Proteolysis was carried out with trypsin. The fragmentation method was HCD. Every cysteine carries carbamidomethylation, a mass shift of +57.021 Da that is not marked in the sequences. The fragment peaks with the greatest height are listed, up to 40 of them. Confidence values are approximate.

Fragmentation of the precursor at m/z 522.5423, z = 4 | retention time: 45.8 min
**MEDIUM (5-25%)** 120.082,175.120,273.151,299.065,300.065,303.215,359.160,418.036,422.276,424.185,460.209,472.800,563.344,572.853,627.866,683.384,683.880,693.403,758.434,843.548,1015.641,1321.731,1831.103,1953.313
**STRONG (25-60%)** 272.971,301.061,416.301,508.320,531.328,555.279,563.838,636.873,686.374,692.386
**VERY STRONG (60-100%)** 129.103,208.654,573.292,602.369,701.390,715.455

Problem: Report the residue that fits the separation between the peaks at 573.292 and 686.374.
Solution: For a gap of 113.082, the match is leucine or isoleucine (L/I), with residue mass 113.084.

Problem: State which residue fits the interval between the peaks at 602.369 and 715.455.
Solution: Between the peaks lies a gap of 113.086, matching leucine or isoleucine (L/I), for which the residue mass is 113.084.

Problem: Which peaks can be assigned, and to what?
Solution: {"175.120": "y1", "208.654": "y3^2", "303.215": "y2", "359.160": "b3", "416.301": "y3", "422.276": "y7^2", "460.209": "b4", "472.800": "y8^2", "508.320": "y9^2", "531.328": "y4", "555.279": "b5-H2O", "563.344": "y10-H2O^2", "563.838": "y10-NH3^2", "573.292": "b5", "602.369": "y5", "627.866": "y11-H2O^2", "636.873": "y11^2", "686.374": "b6", "692.386": "y12-H2O^2", "701.390": "y12^2", "715.455": "y6", "843.548": "y7", "1015.641": "y9"}

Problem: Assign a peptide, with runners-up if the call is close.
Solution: DDKTIIEEQATKIADLKR (prob. 0.99)

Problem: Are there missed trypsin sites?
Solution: Missed cleavages: 3; C-terminal to K3, K12 and K17.